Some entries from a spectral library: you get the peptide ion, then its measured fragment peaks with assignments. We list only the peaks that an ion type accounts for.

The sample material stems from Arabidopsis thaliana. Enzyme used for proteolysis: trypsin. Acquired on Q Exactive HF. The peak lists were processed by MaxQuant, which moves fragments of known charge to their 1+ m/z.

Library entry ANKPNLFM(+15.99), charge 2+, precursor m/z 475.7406
70.066 5 immonium P; 84.082 3 immonium K-NH3; 86.097 42 immonium L/I; 87.056 7 immonium N; 102.056 3 y1-CH4SO; 120.081 35 immonium F; 158.092 2 a2; 166.053 100 y1
169.061 7 b2-NH3; 186.087 12 b2; 200.139 73 internal-NL-CO; 212.103 10 internal-PN; 228.134 18 internal-NL; 243.145 2 internal-NK; 249.124 7 y2-CH4SO; 296.173 3 b3-H2O
297.155 5 b3-NH3; 313.121 36 y2; 314.181 2 b3; 325.188 20 internal-PNL; 393.223 12 b7^2+; 443.743 6 prec-CH4SO^2+; 453.282 2 internal-KPNL; 472.257 5 internal-PNLF
508.251 11 b5-NH3; 525.276 6 b5; 540.242 8 y4; 573.299 6 y5-CH4SO; 621.336 3 b6-NH3; 637.299 10 y5; 638.367 12 b6; 701.394 3 y6-CH4SO
765.391 9 y6; 785.430 6 b7
Reliability: almost certain, 99%

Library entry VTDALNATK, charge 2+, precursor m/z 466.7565
72.081 100 immonium V; 74.061 7 immonium T; 84.081 5 immonium K-NH3; 86.097 14 immonium L/I; 129.102 10 y1-H2O; 130.086 3 y1-NH3; 147.112 8 y1; 173.128 63 a2
183.113 6 b2-H2O; 187.071 1 internal-DA; 189.087 3 internal-TD-CO; 201.123 34 b2; 217.082 7 internal-TD; 248.161 7 y2; 288.119 4 internal-TDA; 298.141 4 b3-H2O
299.173 2 internal-ALN; 316.149 3 b3; 319.197 7 y3; 387.186 1 b4; 401.206 1 internal-TDAL; 416.212 3 y4-NH3; 433.239 15 y4; 457.753 5 prec-H2O^2+
546.324 9 y5; 617.361 21 y6; 714.378 3 y7-H2O; 732.388 56 y7; 815.420 3 y8-H2O; 833.434 34 y8
Reliability: almost certain, 99%

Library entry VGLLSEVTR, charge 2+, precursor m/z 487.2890
72.081 38 immonium V; 74.061 4 immonium T; 84.045 3 immonium E-H2O; 86.097 100 immonium L/I; 102.055 3 immonium E; 129.102 9 a2; 143.118 7 internal-GL-CO; 157.097 10 b2
171.113 5 internal-GL; 173.128 7 internal-LS-CO; 175.119 9 y1; 199.180 14 internal-LL-CO; 201.123 9 internal-LS; 227.176 7 internal-LL; 270.181 24 b3; 276.164 2 y2
284.196 3 internal-GLL; 375.234 5 y3; 400.235 2 y7-H2O^2+; 504.277 8 y4; 591.310 55 y5; 704.392 36 y6; 817.477 7 y7; 874.499 21 y8
Reliability: highly likely, 95%

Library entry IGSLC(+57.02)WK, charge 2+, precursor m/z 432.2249
84.081 6 immonium K-NH3; 86.097 100 immonium L/I; 129.102 16 y1-H2O; 130.086 4 y1-NH3; 143.118 5 a2; 147.113 9 y1; 159.091 5 immonium W; 171.113 10 b2
173.128 5 internal-SL-CO; 201.123 2 internal-SL; 258.146 2 b3; 333.191 4 y2; 423.218 2 prec-H2O^2+; 493.223 3 y3; 693.335 3 y5; 732.346 2 y6-H2O
750.359 11 y6
Reliability: almost certain, 99%